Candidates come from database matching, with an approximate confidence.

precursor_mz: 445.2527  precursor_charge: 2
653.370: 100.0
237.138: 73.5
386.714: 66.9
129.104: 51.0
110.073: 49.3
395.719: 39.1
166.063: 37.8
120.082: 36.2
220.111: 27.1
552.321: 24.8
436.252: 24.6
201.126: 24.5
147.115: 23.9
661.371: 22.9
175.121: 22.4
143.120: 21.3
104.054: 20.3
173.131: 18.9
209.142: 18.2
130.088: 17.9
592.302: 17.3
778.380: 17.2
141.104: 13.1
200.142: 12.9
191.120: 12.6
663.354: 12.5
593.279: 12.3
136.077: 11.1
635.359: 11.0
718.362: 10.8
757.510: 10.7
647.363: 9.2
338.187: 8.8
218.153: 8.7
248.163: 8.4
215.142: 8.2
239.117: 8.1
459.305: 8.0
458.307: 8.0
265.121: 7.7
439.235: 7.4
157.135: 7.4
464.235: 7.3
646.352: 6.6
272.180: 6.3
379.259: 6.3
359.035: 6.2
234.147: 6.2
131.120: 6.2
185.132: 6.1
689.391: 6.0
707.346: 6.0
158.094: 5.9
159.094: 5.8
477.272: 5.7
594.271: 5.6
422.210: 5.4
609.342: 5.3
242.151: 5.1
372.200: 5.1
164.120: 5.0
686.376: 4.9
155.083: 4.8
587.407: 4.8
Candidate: VHTITYR 99%
Mods: none
Elemental formula: C40H64N12O11
Calculated monoisotopic mass: 888.4818 Da
Precursor error: +10.2 ppm
Observed mass: 888.491 Da
Specificity: one end was not made by the enzyme
Residues whose order the peaks leave open: none
Fragment annotation: {"y5": 653.37, "b2": 237.14, "y6-H2O++": 386.71, "immonium H": 110.07, "y6++": 395.72, "b5": 552.32, "parent-H2O++": 436.25, "y1": 175.12, "a2": 209.14, "immonium Y": 136.08, "y5-H2O": 635.36, "b3": 338.19, "int(TI)": 215.14, "int(HT)": 239.12, "int(TY)": 265.12, "y3": 439.24, "y1-NH3": 158.09, "y3-NH3": 422.21}

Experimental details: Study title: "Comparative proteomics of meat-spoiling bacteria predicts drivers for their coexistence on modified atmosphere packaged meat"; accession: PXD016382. Conditions of this sample: material: bacterial cells; medium: meat simulation medium; time: exponential growth phase. Digested with trypsin. Acquisition details: instrument Q Exactive HF-X, fragmentation HCD.